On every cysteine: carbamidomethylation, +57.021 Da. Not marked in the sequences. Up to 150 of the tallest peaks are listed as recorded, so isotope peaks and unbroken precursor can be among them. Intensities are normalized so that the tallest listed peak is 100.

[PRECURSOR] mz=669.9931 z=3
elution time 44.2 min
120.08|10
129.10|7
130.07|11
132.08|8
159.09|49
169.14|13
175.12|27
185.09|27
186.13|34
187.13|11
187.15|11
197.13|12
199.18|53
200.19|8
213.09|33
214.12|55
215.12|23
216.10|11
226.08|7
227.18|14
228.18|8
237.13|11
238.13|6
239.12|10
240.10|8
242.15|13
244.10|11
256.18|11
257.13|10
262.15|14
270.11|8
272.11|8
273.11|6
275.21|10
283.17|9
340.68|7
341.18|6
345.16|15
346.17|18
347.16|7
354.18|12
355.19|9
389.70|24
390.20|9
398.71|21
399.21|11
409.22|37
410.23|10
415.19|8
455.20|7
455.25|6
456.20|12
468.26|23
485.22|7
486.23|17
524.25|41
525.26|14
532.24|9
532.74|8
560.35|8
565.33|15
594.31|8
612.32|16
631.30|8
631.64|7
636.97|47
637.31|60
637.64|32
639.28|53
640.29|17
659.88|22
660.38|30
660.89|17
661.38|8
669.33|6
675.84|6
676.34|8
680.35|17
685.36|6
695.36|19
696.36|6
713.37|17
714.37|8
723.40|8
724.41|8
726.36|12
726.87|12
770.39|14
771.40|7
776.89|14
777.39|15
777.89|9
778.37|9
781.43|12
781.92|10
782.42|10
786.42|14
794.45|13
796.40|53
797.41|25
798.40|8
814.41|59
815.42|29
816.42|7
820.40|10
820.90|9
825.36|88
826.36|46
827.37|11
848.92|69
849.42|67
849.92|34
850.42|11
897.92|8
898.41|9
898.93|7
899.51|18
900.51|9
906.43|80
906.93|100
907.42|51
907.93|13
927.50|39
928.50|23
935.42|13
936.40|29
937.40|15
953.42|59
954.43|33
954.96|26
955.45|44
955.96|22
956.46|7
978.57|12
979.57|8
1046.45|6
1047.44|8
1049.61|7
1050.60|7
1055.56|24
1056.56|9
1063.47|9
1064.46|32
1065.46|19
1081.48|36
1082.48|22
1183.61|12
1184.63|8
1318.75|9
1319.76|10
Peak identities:
  175.12 y1
  262.15 y2
  409.22 y3
  524.25 y4
  639.28 y5
  825.36 y6
  953.42 y7
  1081.48 y8
  256.18 b2
  468.26 b4
  612.32 b6
  713.37 b7
  814.41 b8
  927.50 b9
  1055.56 b10
  1183.61 b11
  935.42 y7-18
  936.40 y7-17
  1063.47 y8-18
  1064.46 y8-17
  532.24 y8-18(2+)
  594.31 b6-18
  695.36 b7-18
  796.40 b8-18
  398.71 b8-18(2+)
  455.25 b9-18(2+)
  786.42 a8
  899.51 a9
  270.11 int. PDG
  347.16 int. GSTT
  120.08 imm(F)
  159.09 imm(W)
  399.21 b8-18(2+) isotope
  410.23 y3 isotope
  525.26 y4 isotope
  532.74 y8-18(2+) isotope
  640.29 y5 isotope
  696.36 b7-18 isotope
  714.37 b7 isotope
  797.41 b8-18 isotope
  798.40 b8-18 2nd isotope
  815.42 b8 isotope
  816.42 b8 2nd isotope
  826.36 y6 isotope
  827.37 y6 2nd isotope
  900.51 a9 isotope
  928.50 b9 isotope
  937.40 y7-17 isotope
  954.43 y7 isotope
  1056.56 b10 isotope
  1065.46 y8-17 isotope
  1082.48 y8 isotope
Possible identities:
  RVPDGSTTLQQWDDFSR: 0.99
PTMs: none; Chemical formula: C86H130N26O30; Precursor mass error: +6.4 ppm; Cleavages seen: 13 of 16; Organism: Homo sapiens; Observed mass: 2006.957 Da; Stretches of unproven order: R1-V2, P3-D4, G5-S6

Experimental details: The sample comes from Homo sapiens. MS/MS fragmentation: HCD.